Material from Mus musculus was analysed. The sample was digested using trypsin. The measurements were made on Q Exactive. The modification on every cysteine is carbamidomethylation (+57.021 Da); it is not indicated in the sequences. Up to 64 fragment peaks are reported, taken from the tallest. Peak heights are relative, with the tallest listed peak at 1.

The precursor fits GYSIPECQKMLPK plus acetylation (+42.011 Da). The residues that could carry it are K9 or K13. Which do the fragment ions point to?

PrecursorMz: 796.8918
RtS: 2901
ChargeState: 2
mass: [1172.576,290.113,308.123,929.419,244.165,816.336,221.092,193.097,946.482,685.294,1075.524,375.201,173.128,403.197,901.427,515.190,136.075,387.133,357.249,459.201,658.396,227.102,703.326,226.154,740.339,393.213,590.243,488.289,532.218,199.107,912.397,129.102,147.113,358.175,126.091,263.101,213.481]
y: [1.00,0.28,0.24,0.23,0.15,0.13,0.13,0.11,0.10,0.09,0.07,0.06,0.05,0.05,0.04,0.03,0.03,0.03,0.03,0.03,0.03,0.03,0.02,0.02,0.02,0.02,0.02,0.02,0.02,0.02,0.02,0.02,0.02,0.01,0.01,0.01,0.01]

The residue carrying it is K9: GYSIPECQK[Acetyl]MLPK. It is K9, and not K13, that fits y2+ at 244.165, y3+ at 357.249 and y4+ at 488.289.

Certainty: 0.99
Marked peaks: y1+ 147.113, y2+ 244.165, y3+ 357.249, y4+ 488.289, y5+ 658.396, y7+ 946.482, y8+ 1075.524, y9+ 1172.576, b2+ 221.092, b3+ 308.123, y1-H2O+ 129.102, y2-H2O+ 226.154, b3-H2O+ 290.113, b4-H2O+ 403.197, a2+ 193.097, int(PE-CO) 199.107, int(PE) 227.102, int(PEC) 387.133, int(CQK[Acetyl]) 459.201, int(PECQ) 515.190, int(CQK[Acetyl]M) 590.243, int(PECQK[Acetyl]) 685.294, int(PECQK[Acetyl]M) 816.336, immonium K(ac)-NH3 126.091, immonium Y 136.075